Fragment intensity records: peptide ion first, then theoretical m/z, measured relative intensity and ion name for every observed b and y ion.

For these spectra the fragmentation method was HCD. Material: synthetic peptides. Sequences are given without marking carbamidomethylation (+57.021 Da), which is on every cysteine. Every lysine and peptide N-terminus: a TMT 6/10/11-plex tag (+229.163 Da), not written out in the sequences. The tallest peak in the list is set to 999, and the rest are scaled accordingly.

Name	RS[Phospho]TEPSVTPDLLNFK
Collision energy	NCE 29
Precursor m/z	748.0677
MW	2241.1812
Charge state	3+
           mz    norm. int.         label
=========================================
      277.138            30         b2 2+
      376.276           500            y1
      386.271            20            b1
      392.184           320         b4 2+
      440.710            60         b5 2+
      484.226           100         b6 2+
      523.344           450            y2
      533.760           210         b7 2+
      538.321           569         y7 2+
      584.284           300         b8 2+
      588.845           160         y8 2+
      632.810            40         b9 2+
      637.387           999            y3
      654.317            20            b3
      690.324           849        b10 2+
      730.422           200        y11 2+
      746.866           539        b11 2+
      750.471           470            y4
      783.360           280            b4
      803.408           310        b12 2+
      860.429           150        b13 2+
      863.555           240            y5
      933.964            30        b14 2+
      978.582           110            y6
     1066.513            90            b7
     1075.635           669            y7
     1167.561            50            b8
     1176.683           160            y8
     1459.836            40           y11

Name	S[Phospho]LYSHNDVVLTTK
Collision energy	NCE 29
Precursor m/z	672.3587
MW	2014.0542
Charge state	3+
           mz    norm. int.         label
=========================================
      376.276           130            y1
      397.169            30            b1
      449.207            70         b5 2+
      477.323           200            y2
      506.229           140         b6 2+
      563.742           999         b7 2+
      578.371           460            y3
      613.276           490         b8 2+
      628.364            20         y9 2+
      662.810           270         b9 2+
      691.455           480            y4
      719.352            20        b10 2+
      790.524           290            y5
      889.592            50            y6
      897.407            10            b5
     1004.619            40            y7
     1118.662            20            y8

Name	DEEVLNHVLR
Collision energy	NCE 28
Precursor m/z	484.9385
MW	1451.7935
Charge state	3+
           mz    norm. int.         label
=========================================
      175.119           270            y1
      262.669           549         y4 2+
      288.203           350            y2
      319.690           320         y5 2+
      345.197            90            b1
      376.232           230         y6 2+
      387.271           619            y3
      425.767           140         y7 2+
      474.240           290            b2
      490.288            20         y8 2+
      524.330           629            y4
      533.772           180         b7 2+
      554.809            10         y9 2+
      583.306            50         b8 2+
      603.282           999            b3
      638.373           699            y5
      639.848            30         b9 2+
      702.351           869            b4
      751.457           190            y6
      815.435           230            b5
      850.526            10            y7
      929.478           180            b6

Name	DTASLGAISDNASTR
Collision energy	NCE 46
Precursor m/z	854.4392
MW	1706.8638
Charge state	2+
           mz    norm. int.         label
=========================================
      175.119           749            y1
      276.167           150            y2
      345.197           999            b1
      363.199           110            y3
      434.236           150            y4
      446.245           539            b2
      517.282           509            b3
      548.279           899            y5
      604.314           759            b4
      663.306            60            y6
      717.398           230            b5
      750.338            80            y7
      774.419           809            b6
      845.457           490            b7
      863.422            30            y8
      934.459            30            y9
      958.541            40            b8
      991.480            90           y10
     1104.564            40           y11
     1160.600            20           b10
     1191.596            50           y12
     1262.634            40           y13
     1274.643            10           b11
     1345.680            20           b12
     1363.681            60           y14

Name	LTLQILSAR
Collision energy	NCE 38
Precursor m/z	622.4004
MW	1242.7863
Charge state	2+
           mz    norm. int.         label
=========================================
      175.119           809            y1
      246.156           100            y2
      333.188           120            y3
      343.254           579            b1
      344.211            20         y6 2+
      444.302           300            b2
      446.272           120            y4
      557.386           330            b3
      559.356           110            y5
      685.445           999            b4
      687.415           170            y6
      798.529           579            b5
      800.499           210            y7
      901.547           599            y8
      911.613           230            b6
      998.645           110            b7
     1069.682            80            b8

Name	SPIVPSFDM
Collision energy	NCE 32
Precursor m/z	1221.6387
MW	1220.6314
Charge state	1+
           mz    norm. int.         label
=========================================
      265.085            10            y2
      317.202           260            b1
      412.154            10            y3
      414.255            20            b2
      499.186            10            y4
      527.339           689            b3
      596.238           280            y5
      626.407           999            b4
      695.307            50            y6
      723.460            10            b5
      810.492            40            b6
      905.444            50            y8
      957.561            30            b7
     1072.588            90            b8

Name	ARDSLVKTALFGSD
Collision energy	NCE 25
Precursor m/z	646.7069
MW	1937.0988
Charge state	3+
           mz    norm. int.         label
=========================================
      134.045           159            y1
      221.077           477            y2
      278.098           272            y3
      286.671           999         b3 2+
      425.167           477            y4
      436.264            68         b6 2+
      538.251           159            y5
      614.893           522         b7 2+
      640.377           136        y10 2+
      665.416           136         b8 2+
      700.935           431         b9 2+
      757.477           772        b10 2+
      831.011           477        b11 2+
      859.522           341        b12 2+
     1366.778           114           y11

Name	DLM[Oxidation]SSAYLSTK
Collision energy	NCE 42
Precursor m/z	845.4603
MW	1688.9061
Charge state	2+
           mz    norm. int.         label
=========================================
      345.197           999            b1
      376.276           370            y1
      458.281           330            b2
      477.323           230            y2
      564.355           330            y3
      605.317            40            b3
      677.440           140            y4
      692.349            20            b4
      779.381            20            b5
      840.503           100            y5
      850.418            30            b6
      911.540            70            y6
      998.572            70            y7
     1013.481            20            b7
     1085.604            40            y8